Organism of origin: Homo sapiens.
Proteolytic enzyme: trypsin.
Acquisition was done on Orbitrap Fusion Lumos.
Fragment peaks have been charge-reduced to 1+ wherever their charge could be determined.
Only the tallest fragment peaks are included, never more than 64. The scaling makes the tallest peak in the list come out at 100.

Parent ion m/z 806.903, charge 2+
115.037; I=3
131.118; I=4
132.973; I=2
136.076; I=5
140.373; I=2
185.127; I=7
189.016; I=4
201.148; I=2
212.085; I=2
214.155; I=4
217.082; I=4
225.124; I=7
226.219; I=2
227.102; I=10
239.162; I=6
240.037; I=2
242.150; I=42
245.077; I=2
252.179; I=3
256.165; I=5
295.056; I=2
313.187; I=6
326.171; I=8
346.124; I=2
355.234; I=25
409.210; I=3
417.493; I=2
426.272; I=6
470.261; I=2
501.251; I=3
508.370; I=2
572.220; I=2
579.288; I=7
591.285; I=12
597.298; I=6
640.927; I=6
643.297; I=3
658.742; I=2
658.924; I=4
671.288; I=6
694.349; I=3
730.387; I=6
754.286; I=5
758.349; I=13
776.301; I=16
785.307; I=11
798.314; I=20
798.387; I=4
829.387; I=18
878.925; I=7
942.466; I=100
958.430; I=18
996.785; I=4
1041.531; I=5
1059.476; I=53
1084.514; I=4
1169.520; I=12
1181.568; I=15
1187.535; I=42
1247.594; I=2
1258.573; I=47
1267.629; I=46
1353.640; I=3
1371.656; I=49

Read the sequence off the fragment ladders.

The precursor appears at m/z 806.903 with charge 2+; its neutral mass is 1611.791 Da.

y ladder (C-terminus first), start = water + proton (19.018):
y1 185.127: +166.109 = R(+10.01)
y2 256.165: +71.038 = A
y4 470.261: +214.096 = a gap (could be D + V, in either order)
y6 758.349: +288.088 = a gap (could be C(+57.02) + Q, in either order)
y7 829.387: +71.038 = A
y8 958.430: +129.043 = E
y9 1059.476: +101.046 = T
y10 1187.535: +128.059 = Q
y12 1371.656: +184.121 = a gap (could be A + L/I, in either order)
Subtracting the last y ion from MH+: 241.14 = a gap (could be L/I + Q, in either order)

b ladder, read from the N-terminal end, beginning with a proton (1.007):
b2 242.150: +241.143 = a gap (could be L/I + Q, in either order)
b3 355.234: +113.084 = L/I
b4 426.272: +71.038 = A
b 1258.573: +832.301 = a gap, not read here
Interval from the last b ion to the full peptide (MH+ less H2O): 336.22 = a gap, not read here

Across the two ladders, b 1258.573 to the complement of y 470.261: 115.03 = D
Across the two ladders, b 1258.573 to the complement of y 256.165: 99.07 = V

Putting the steps together: <gap 241.143>LAQTEA<gap 288.088>DVAR[+10.0083]. This is not a full sequence. Leu and Ile weigh the same, so both are written L.

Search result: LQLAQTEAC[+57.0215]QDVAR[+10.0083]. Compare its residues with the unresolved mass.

241.143 Da is LQ, whose residues add up to 241.143.
288.088 Da is C[+57.0215]Q, whose residues add up to 288.089.
Calculated mass 1611.791 Da; observed 1611.791 Da.

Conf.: 99%
Fragment matches:
m/z 185.127: y1
m/z 214.155: a2
m/z 225.124: b2-17
m/z 242.150: b2
m/z 256.165: y2
m/z 313.187: int(QLA)
m/z 355.234: b3
m/z 426.272: b4
m/z 470.261: y4
m/z 758.349: y6
m/z 798.387: p-17^2
m/z 829.387: y7
m/z 958.430: y8
m/z 1059.476: y9
m/z 1169.520: y10-18
m/z 1187.535: y10
m/z 1258.573: b11
m/z 1353.640: y12-18
m/z 1371.656: y12